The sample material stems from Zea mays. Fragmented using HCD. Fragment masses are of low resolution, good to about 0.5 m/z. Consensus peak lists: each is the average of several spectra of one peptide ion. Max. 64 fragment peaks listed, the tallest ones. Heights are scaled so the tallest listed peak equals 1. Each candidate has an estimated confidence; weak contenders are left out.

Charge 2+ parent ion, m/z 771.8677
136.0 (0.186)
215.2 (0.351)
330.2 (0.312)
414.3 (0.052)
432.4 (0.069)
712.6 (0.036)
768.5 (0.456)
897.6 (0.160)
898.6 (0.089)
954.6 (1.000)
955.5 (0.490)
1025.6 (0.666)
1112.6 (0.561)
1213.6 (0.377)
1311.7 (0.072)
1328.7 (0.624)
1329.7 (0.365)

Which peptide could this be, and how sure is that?
1) TLDTSAGETISYER	99%

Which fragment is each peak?
954.6 y8+, 1025.6 y9+, 1328.7 y12+, 1112.6 y10+, 955.5 y8+ 13C, 768.5 y6+, 1213.6 y11+, 1329.7 y12+ 13C, 215.2 b2+, 330.2 b3+, 136.0 imm. Y, 897.6 y7+, 898.6 y7+ 13C, 1311.7 y12-NH3+, 414.3 b4-NH3+, 712.6 y13-H2O++